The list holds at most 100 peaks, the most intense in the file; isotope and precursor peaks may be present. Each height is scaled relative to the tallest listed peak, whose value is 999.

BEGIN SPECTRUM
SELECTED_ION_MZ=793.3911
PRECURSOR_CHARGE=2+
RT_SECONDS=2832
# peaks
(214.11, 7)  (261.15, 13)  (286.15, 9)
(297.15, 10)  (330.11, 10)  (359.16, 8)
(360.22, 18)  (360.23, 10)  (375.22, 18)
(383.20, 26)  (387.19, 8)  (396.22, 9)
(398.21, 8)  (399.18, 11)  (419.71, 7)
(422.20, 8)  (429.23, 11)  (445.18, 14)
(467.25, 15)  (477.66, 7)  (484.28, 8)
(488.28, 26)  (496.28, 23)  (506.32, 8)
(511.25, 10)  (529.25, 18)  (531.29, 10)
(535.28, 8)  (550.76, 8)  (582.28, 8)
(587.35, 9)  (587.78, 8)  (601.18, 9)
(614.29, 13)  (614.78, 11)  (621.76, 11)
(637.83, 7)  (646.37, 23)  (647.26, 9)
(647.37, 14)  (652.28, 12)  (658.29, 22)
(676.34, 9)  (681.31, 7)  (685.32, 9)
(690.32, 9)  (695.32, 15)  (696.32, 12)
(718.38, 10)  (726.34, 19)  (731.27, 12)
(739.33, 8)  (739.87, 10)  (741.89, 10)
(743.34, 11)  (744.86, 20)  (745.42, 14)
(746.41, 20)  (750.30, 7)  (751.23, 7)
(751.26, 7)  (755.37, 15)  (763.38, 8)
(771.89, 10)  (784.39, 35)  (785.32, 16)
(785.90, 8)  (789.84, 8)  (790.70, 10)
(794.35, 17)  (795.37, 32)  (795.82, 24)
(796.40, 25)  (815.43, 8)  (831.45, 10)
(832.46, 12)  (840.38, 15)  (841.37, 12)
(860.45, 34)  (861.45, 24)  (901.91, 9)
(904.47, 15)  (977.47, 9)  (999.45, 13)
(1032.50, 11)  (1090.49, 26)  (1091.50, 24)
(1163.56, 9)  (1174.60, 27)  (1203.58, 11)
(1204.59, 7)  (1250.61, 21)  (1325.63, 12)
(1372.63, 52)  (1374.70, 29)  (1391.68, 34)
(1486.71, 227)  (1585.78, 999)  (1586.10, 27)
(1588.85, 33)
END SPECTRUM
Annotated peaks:
- 261.15: y2 +NK
- 360.22: y3 +V
- 488.28: y4 +Q
- 587.35: y5 +V
- 745.42: y7 +GT
- 860.45: y8 +N(+0.98)
- 1090.49: y10 +DD
- 1203.58: y11 +I
- 695.32: y12^2 +W
- 1486.71: y13 +P
- 383.20: b3 +VPW
- 496.28: b4 +I
- 726.34: b6 +DD
- 841.37: b7 +N(+0.98)
- 999.45: b9 +GT
- 1325.63: b12 +VQV
- 1372.63: y12-17
- 784.39: precursor-18^2
- 1585.78: precursor
- 861.45: y8 M+1
- 1091.50: y10 M+1
Peptide: VPWIDDN(+0.98)GTVQVNK (prob. 90%)
Calculated monoisotopic mass: 1584.7784 Da
Precursor error: -6.8 ppm
Share of listed intensity explained: 62%
Cleavages seen: 10 of 13
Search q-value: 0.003
Measured neutral mass: 1584.768 Da
Stretches of unproven order: G8-T9, N13-K14

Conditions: Digestion enzyme: trypsin.